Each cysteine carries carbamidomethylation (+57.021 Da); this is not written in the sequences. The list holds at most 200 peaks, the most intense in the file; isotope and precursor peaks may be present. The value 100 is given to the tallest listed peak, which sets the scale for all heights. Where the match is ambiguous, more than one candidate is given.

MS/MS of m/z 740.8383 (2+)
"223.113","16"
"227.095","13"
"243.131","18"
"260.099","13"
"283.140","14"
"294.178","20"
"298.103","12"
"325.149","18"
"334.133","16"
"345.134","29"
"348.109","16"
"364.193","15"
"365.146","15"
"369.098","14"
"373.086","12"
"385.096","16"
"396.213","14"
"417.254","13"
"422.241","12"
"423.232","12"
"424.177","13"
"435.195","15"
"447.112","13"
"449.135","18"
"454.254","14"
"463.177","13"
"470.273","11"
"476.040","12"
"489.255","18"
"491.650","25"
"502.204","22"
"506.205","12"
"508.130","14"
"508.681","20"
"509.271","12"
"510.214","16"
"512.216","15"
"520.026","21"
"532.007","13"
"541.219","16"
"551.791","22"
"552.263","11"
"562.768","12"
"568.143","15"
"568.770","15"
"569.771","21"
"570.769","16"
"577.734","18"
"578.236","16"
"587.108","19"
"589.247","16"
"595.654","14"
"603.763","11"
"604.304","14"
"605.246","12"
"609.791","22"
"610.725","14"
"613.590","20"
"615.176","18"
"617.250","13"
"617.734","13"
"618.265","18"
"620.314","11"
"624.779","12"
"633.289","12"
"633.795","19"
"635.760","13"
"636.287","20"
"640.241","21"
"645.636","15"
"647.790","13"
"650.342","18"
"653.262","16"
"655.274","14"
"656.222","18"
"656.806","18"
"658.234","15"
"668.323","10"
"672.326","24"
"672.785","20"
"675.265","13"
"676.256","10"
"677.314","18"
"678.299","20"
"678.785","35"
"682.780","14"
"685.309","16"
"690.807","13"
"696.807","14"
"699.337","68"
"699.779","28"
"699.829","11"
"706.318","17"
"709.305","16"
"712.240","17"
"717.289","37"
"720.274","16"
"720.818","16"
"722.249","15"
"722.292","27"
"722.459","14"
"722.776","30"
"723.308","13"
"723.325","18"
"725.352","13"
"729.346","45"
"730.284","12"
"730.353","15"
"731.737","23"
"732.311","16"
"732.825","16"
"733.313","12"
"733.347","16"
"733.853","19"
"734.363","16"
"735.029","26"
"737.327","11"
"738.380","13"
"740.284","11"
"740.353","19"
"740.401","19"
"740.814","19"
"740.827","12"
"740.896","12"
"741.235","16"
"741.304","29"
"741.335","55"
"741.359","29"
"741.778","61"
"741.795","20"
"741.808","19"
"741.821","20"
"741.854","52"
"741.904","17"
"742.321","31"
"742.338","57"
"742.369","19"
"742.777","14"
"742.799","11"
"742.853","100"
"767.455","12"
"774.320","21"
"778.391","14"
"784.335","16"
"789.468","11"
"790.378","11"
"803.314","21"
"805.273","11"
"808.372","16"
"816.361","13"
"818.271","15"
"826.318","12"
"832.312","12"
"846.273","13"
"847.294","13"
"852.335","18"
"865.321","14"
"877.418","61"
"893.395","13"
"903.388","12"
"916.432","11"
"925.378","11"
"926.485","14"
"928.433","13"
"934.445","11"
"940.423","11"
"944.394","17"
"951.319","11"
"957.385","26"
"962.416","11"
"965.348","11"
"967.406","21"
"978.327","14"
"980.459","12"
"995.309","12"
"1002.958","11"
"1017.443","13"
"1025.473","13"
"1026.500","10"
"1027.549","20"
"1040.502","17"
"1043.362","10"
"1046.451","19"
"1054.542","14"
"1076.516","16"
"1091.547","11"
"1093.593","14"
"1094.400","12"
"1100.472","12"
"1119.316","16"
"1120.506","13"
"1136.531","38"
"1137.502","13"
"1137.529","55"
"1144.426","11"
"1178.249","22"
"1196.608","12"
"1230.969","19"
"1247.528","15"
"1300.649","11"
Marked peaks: [(294.178, "y2 +FK"), (422.241, "y4 +GA"), (509.271, "y5 +S"), (672.326, "y6 +Y"), (729.346, "y7 +G"), (1136.531, "y10 +PYF"), (568.770, "y10++"), (633.289, "y11++ +E"), (345.134, "b3 +SQE"), (605.246, "b5 +PY"), (624.779, "y11-NH3++"), (424.177, "b4-H2O"), (732.311, "prec-NH3++"), (740.827, "prec++"), (730.353, "y7 isotope")]
Best match: SQEPYFGYSGAFK
Est. probability: 35%
Neutral mass: 1479.662 Da

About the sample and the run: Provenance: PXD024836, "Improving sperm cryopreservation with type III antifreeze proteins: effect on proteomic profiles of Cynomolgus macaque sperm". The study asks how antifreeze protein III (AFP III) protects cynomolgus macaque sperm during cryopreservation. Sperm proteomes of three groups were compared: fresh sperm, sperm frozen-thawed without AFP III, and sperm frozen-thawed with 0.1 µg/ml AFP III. Conditions of this sample: organism: Macaca fascicularis; material: sperm. The peptides result from digestion with trypsin. Instrument for these spectra: timsTOF Pro.